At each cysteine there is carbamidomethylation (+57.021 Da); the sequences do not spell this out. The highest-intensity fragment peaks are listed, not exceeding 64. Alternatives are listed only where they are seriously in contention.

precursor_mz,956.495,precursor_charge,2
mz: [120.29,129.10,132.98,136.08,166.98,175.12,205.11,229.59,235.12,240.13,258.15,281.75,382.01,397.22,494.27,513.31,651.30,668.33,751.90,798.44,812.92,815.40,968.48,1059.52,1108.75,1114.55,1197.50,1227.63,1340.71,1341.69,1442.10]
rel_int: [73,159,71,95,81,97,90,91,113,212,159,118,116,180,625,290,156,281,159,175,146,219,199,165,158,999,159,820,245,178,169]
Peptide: EKNEALLGELFSSPHLQ [0.99]
Formula: C85H134N22O28 | Calculated mass: 1910.9738 Da | Backbone bonds with an ion: 8 of 16 | Taxon: Homo sapiens | Neutral mass: 1910.975 Da | Order not fixed by the main ion series: E1-K2, N3-A5, G8-L10, H15-Q17
Ions assigned: 1114.55 y10 | 1227.63 y11 | 494.27 y4 | 668.33 y6 | 1340.71 y12 | 815.40 y7 | 240.13 b2-H2O | 397.22 y3 | 798.44 b7 | 258.15 b2 | 651.30 y6-NH3 | 235.12 internal PH

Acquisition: Species sampled: Homo sapiens. Method used for fragmentation: HCD.